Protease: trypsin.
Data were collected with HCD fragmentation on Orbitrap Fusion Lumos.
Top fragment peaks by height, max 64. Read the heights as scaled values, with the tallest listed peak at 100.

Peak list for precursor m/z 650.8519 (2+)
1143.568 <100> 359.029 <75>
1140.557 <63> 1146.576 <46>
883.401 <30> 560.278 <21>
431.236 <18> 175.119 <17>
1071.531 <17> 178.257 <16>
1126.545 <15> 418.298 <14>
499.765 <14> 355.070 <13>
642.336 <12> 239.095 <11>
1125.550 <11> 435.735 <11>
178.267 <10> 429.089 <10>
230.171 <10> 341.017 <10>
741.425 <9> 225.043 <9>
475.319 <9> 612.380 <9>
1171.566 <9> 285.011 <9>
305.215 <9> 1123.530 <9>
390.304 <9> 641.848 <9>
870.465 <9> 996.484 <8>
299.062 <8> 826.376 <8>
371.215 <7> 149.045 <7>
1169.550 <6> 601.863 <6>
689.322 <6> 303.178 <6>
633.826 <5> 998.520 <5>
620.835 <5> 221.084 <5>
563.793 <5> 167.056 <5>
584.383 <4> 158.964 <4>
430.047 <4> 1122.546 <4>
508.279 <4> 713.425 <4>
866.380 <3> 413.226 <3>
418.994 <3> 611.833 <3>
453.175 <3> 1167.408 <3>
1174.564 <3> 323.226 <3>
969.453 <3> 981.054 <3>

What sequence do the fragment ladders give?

Precursor (2+) at m/z 650.8519: neutral mass 1299.689 Da.

y ions, from the C-terminus, starting at water plus a proton (19.018):
y1 175.119: +156.101 = R
y2 303.178: +128.059 = Q
y3 431.236: +128.058 = Q
y4 560.278: +129.042 = E
y5 689.322: +129.044 = E
y6 826.376: +137.054 = H
y7 883.401: +57.025 = G
Intact peptide (MH+) less the final y ion: 417.30 = L/I with the terminal +304.21

From the N-terminus, the b series, with one proton (1.007) as its origin:
b1 418.298: +417.291 = L/I with the terminal +304.21
b2 475.319: +57.021 = G
b3 612.380: +137.061 = H
b4 741.425: +129.045 = E
b5 870.465: +129.040 = E
b6 998.520: +128.055 = Q
Gap from the last b ion to MH+ - H2O: 284.17 = a gap that fits Q + R (order open)

We match the spectrum to [+304.2071]-LGHEEQQR, calculated mass 1299.686 Da. The mass differences alone cannot distinguish L from I.

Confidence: high, 99%
Assigned peaks: {"y_1": 175.119, "y_2": 303.178, "tag ion": 305.215, "b_4++": 371.215, "a_1": 390.304, "y_3-H2O": 413.226, "b_1": 418.298, "y_3": 431.236, "b_5++": 435.735, "int(GHEE)": 453.175, "b_2": 475.319, "b_6++": 499.765, "y_4": 560.278, "b_7++": 563.793, "a_3": 584.383, "b_3": 612.380, "p-H2O++": 641.848, "p-NH3++": 642.336, "y_5": 689.322, "a_4": 713.425, "b_4": 741.425, "y_6": 826.376, "y_7-NH3": 866.380, "b_5": 870.465, "y_7": 883.401, "b_6": 998.520}